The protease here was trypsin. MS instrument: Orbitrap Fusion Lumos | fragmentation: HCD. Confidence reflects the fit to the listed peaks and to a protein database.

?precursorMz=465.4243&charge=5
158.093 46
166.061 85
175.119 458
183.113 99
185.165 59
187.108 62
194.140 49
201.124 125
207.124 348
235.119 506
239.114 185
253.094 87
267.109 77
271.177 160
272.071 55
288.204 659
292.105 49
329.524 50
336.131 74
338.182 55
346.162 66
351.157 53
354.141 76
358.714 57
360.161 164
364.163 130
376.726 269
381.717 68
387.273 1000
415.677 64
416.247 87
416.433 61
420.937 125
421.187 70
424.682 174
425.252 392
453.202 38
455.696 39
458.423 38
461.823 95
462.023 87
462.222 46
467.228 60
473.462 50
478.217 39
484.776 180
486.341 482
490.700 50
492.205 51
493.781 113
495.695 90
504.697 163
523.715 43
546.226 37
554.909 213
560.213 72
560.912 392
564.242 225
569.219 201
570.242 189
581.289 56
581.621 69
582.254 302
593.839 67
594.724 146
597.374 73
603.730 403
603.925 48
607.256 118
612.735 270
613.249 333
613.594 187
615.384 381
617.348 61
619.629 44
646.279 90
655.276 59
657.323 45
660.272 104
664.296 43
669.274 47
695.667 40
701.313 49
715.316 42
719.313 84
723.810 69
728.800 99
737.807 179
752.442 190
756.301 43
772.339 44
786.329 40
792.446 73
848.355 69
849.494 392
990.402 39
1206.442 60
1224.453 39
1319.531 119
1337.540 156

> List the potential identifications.
HTDLDHEC[Carbamidomethyl]ESIHPHEVVLR
Probability: 0.99

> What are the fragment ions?
| m/z | ion |
|---|---|
| 175.119 | y1 |
| 288.204 | y2 |
| 387.273 | y3 |
| 194.140 | y3^2 |
| 486.341 | y4 |
| 615.384 | y5 |
| 752.442 | y6 |
| 376.726 | y6^2 |
| 849.494 | y7 |
| 425.252 | y7^2 |
| 493.781 | y8^2 |
| 329.524 | y8^3 |
| 593.839 | y10^2 |
| 581.289 | y14^3 |
| 619.629 | y15^3 |
| 657.323 | y16^3 |
| 695.667 | y17^3 |
| 239.114 | b2 |
| 354.141 | b3 |
| 467.228 | b4 |
| 582.254 | b5 |
| 719.313 | b6 |
| 360.161 | b6^2 |
| 848.355 | b7 |
| 424.682 | b7^2 |
| 504.697 | b8^2 |
| 569.219 | b9^2 |
| 1224.453 | b10 |
| 612.735 | b10^2 |
| 1337.540 | b11 |
| 669.274 | b11^2 |
| 737.807 | b12^2 |
| 492.205 | b12^3 |
| 786.329 | b13^2 |
| 570.242 | b14^3 |
| 646.279 | b16^3 |
| 158.093 | y1-17 |
| 271.177 | y2-17 |
| 597.374 | y5-18 |
| 416.247 | y7-18^2 |
| 484.776 | y8-18^2 |
| 336.131 | b3-18 |
| 564.242 | b5-18 |
| 351.157 | b6-18^2 |
| 415.677 | b7-18^2 |
| 495.695 | b8-18^2 |
| 560.213 | b9-18^2 |
| 1206.442 | b10-18 |
| 603.730 | b10-18^2 |
| 1319.531 | b11-18 |
| 660.272 | b11-18^2 |
| 728.800 | b12-18^2 |
| 461.823 | parent-18^5 |
| 462.023 | parent-17^5 |
| 183.113 | internal SI-18 |
| 201.124 | internal SI |
| 207.124 | internal HP-28 |
| 235.119 | internal HP |
| 253.094 | internal DH |
| 267.109 | internal HE |
| 338.182 | internal SIH |
| 364.163 | internal PHE |
| 462.222 | parent-17^5 isotope |
| 581.621 | y14^3 isotope |

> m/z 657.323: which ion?
Peak m/z 657.323 -> y16^3: the last 16 residues (LDHECESIHPHEVVLR), charge 3+.

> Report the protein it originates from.
Neuroligin-1 (Nlgn1, Q99K10), residues 757 to 775.

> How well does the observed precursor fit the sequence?
Since the calculated m/z is 465.4235, the error works out to +1.7 ppm.